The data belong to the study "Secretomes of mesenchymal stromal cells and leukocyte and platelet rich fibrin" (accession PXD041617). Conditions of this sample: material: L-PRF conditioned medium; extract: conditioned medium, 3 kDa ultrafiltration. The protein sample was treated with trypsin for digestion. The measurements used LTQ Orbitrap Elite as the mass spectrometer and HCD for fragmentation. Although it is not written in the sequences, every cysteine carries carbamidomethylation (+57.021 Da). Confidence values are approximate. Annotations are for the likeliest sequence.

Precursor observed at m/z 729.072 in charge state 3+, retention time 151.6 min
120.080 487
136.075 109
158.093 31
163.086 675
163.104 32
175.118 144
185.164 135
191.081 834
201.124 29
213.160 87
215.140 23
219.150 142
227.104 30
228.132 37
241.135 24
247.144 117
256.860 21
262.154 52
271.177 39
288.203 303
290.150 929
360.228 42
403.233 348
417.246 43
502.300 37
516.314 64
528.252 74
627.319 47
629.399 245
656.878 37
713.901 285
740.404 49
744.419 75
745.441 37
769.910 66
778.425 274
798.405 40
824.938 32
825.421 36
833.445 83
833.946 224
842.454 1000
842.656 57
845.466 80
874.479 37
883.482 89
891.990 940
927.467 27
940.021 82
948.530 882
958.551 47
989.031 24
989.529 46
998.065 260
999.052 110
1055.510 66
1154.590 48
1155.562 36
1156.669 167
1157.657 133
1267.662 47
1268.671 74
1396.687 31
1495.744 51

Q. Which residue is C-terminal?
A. Arginine, R.

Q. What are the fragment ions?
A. 842.45 (y14++) | 891.99 (y15++) | 290.15 (b2) | 948.53 (y16++) | 191.08 (b1) | 163.09 (a1) | 120.08 (immonium F) | 403.23 (b3) | 288.20 (y2) | 713.90 (y12++) | 778.43 (y13++) | 998.07 (y17++) | 629.40 (y5) | 833.95 (y14-NH3++) | 1156.67 (y10) | 175.12 (y1) | 185.16 (internal VL-CO) | 883.48 (y15-NH3++) | 213.16 (internal VL) | 833.45 (y14-H2O++) | 940.02 (y16-NH3++) | 845.47 (y7) | 744.42 (y6) | 528.25 (internal QENR) | 769.91 (b13-H2O++) | 516.31 (y4) | 262.15 (a2) | 958.55 (y8) | 417.25 (y3) | 271.18 (y2-NH3) | 228.13 (internal VQ) | 656.88 (y11++) | 502.30 (b4) | 158.09 (y1-NH3) | 215.14 (internal TL)

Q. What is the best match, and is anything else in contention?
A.
* [+43.0058]-FVLVQENRPTLTDIVELR 90%

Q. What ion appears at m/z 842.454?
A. The peak at m/z 842.454 is assigned to y14++, which represents the last 14 residues (QENRPTLTDIVELR), charge 2+.

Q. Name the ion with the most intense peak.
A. That's y14++ at m/z 842.454, in other words the last 14 residues (QENRPTLTDIVELR), charge 2+.

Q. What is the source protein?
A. Multimerin-1 (MMRN1, Q13201), residues 443 to 460.

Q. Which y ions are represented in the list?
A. y1, y2, y3, y4, y5, y6, y7, y8, y10, y11, y12, y13, y14, y15, y16 and y17.